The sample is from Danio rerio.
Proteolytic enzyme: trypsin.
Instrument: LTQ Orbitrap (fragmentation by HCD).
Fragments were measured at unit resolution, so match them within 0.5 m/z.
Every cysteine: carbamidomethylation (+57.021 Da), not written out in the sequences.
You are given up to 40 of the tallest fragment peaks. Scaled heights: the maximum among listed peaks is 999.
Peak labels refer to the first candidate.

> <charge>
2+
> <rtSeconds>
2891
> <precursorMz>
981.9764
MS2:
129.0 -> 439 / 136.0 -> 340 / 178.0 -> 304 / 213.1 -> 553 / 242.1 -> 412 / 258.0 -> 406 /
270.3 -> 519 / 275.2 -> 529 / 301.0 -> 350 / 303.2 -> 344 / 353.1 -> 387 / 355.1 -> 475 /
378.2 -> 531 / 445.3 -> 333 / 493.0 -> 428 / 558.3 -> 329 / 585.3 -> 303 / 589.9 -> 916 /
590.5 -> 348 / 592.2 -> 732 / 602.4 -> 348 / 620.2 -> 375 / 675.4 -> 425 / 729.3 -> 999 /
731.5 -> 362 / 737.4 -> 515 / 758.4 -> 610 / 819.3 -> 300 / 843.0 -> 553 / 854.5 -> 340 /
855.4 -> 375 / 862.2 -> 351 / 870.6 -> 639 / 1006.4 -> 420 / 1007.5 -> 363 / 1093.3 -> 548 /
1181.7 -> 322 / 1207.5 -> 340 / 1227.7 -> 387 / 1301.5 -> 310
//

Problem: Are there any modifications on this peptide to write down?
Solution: The answer is no.

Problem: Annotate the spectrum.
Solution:
y(3) +CAK: 378.2
y(4) +D: 493.0
y(6) +FP: 737.4
y(9) +PGD: 1006.4
y(10) +S: 1093.3
b(2) +IQ: 242.1
b(3) +L: 355.1
b(5) +QH: 620.2
b(7) +HI: 870.6
y(1)-H2O: 129.0

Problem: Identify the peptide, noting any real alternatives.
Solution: IQLQHHISPGDFPDCAK
P(correct): 0.99

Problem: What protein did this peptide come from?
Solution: EH domain-containing protein 2b (ehd2b, Q6P3J7), residues 340 to 356.

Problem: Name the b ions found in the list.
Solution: b2, b3, b5 and b7.